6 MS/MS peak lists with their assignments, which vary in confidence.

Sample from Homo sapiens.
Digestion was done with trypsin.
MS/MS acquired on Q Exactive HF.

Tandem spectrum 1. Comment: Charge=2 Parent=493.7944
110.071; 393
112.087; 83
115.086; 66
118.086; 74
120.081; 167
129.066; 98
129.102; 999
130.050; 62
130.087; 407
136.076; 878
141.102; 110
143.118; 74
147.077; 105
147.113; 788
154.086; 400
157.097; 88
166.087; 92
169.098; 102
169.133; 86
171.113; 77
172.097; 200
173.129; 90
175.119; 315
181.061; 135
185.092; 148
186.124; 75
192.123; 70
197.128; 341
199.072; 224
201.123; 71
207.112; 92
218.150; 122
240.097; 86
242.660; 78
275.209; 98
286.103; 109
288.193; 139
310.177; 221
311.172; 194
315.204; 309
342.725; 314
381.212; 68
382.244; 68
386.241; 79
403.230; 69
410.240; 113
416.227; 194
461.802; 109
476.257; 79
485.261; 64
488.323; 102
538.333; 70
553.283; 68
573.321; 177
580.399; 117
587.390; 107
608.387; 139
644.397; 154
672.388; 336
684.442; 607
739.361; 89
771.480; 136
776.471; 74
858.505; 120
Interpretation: RVM[Oxidation]GLVPAK
Assignment confidence: 70%
Runners-up: other [30%]
Explained peaks: 112.087 (immonium R-NH3), 129.102 (y(1)-H2O), 130.087 (y(1)-NH3), 147.113 (y(1)), 201.123 (y(2)-NH3), 218.150 (y(2)), 315.204 (y(3)), 573.321 (b(5)), 608.387 (b(6)-CH4SO), 644.397 (a(6)), 672.388 (b(6))

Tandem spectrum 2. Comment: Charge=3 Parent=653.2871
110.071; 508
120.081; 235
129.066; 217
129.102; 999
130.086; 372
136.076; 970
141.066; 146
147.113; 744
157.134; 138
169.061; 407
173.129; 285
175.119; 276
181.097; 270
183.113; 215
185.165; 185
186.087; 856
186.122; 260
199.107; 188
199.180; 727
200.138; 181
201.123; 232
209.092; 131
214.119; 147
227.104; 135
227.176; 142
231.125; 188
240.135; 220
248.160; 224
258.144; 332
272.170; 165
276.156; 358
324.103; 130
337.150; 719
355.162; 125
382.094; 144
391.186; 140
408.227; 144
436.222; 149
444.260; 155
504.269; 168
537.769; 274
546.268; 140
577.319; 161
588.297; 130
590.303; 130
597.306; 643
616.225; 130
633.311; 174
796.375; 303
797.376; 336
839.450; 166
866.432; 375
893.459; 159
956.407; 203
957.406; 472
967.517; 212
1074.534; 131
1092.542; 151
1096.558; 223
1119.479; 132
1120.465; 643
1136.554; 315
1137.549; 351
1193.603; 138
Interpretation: no reliable match

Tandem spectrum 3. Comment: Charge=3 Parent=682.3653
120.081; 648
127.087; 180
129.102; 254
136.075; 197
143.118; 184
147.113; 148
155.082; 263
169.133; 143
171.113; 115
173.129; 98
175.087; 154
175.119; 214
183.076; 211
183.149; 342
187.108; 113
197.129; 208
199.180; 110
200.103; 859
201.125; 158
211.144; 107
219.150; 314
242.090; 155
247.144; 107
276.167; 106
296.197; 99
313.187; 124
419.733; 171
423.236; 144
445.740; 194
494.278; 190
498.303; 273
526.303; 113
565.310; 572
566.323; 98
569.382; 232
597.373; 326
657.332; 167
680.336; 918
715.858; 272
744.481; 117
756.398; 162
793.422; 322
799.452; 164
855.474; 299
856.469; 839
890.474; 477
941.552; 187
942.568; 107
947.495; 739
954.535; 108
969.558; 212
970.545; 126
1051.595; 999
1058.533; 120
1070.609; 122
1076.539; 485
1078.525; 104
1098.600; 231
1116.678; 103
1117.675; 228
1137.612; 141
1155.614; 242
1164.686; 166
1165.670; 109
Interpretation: not identified

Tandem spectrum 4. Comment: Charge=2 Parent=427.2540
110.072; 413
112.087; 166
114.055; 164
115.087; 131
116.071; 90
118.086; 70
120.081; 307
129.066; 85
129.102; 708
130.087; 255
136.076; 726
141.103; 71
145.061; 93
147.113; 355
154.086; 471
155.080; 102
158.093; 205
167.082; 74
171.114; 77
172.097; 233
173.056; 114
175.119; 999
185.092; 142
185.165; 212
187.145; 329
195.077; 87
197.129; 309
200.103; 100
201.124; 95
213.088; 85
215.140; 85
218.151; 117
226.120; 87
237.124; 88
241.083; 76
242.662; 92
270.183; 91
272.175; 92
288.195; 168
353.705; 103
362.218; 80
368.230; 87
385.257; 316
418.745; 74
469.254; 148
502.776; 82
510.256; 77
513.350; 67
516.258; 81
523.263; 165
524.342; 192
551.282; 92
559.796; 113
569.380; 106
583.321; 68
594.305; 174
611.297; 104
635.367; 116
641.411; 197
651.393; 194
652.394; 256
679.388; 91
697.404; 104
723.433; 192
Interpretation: [Acetyl]-AAQRPLR
Assignment confidence: 35%
Runners-up: other [65%]
Explained peaks: 112.087 (immonium R-NH3), 114.055 (b(1)), 158.093 (y(1)-NH3), 167.082 (b(2)-H2O), 175.119 (y(1)), 185.092 (b(2)), 362.218 (y(6)-NH3++), 368.230 (y(3)-NH3), 385.257 (y(3)), 418.745 (precursor-NH3++), 469.254 (b(4)), 651.393 (a(6)), 652.394 (y(5)-NH3), 679.388 (b(6)), 723.433 (y(6)-NH3)

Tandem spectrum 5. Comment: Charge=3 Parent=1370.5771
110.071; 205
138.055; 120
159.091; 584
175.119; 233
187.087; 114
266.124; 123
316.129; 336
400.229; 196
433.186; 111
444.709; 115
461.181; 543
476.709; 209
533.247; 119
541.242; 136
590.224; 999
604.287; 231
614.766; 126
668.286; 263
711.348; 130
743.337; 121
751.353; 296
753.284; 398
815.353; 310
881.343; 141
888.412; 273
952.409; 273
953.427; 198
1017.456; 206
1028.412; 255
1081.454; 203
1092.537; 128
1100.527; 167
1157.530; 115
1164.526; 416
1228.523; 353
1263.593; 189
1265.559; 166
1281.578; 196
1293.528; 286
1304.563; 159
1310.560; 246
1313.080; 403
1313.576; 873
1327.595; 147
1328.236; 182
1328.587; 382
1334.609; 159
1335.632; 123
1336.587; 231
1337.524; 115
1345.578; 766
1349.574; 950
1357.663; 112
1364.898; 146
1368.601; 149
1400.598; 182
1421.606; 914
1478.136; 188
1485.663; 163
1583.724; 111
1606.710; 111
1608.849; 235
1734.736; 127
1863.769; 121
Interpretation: [Gln->pyro-Glu]-QYWEYQFQHQPSQEEC[Carbamidomethyl]EGSSLSAVFEHFAM[Oxidation]M[Oxidation]QR
Assignment confidence: 90%
Modified residues: cyclisation to pyroglutamate on the N-terminus, carbamidomethylation on C16, oxidation on M30 and oxidation on M31; Stretches of unproven order: Q1-W3, Q8-H9, Q10-L21, S22-A23, A29-Q32
Explained peaks: 110.071 (immonium H), 159.091 (immonium W), 175.119 (y(1)), 266.124 (internal-QH), 316.129 (internal-WE), 433.186 (a(3)), 444.709 (y(7)-CH4SO++), 461.181 (b(3)), 476.709 (y(7)++), 533.247 (y(4)-CH4SO), 590.224 (b(4)), 604.287 (y(5)-CH4SO), 614.766 (y(9)++), 668.286 (y(5)), 743.337 (y(12)++), 751.353 (y(6)-CH4SO), 753.284 (b(5)), 815.353 (y(6)), 881.343 (b(6)), 888.412 (y(7)-CH4SO), 952.409 (y(7)), 1017.456 (y(8)-CH4SO), 1028.412 (b(7)), 1081.454 (y(8)), 1164.526 (y(9)-CH4SO), 1228.523 (y(9)), 1263.593 (y(10)-CH4SO), 1293.528 (b(9)), 1310.560 (y(10)-NH3), 1327.595 (y(10)), 1364.898 (precursor-NH3+++), 1400.598 (y(24)-NH3++), 1485.663 (y(12))

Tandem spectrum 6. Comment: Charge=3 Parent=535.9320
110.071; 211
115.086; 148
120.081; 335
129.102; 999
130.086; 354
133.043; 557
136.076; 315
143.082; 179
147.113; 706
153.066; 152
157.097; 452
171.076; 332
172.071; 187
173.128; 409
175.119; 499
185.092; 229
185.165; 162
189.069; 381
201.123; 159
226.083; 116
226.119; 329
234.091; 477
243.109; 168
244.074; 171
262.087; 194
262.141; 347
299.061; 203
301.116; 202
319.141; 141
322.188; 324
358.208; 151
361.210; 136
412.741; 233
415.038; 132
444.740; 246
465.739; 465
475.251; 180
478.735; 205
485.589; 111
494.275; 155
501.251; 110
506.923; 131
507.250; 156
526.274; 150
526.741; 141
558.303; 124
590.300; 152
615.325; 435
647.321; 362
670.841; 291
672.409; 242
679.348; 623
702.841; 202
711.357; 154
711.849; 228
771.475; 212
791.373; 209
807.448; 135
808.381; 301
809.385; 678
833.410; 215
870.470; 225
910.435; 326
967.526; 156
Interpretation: SPQNQYPAELM[Oxidation]RR
Assignment confidence: 90%
Modified residues: oxidation on M11; Stretches of unproven order: P7-R12
Explained peaks: 136.076 (immonium Y), 157.097 (a(2)), 175.119 (y(1)), 185.092 (b(2)), 412.741 (y(7)-CH4SO++), 444.740 (y(7)++), 494.275 (y(8)-CH4SO++), 506.923 (y(12)+++), 526.274 (y(8)++), 558.303 (y(9)-CH4SO++), 590.300 (y(9)++), 615.325 (y(10)-CH4SO++), 647.321 (y(10)++), 679.348 (y(11)-CH4SO++), 702.841 (y(11)-NH3++), 711.357 (y(11)++), 870.470 (y(7)-H2O)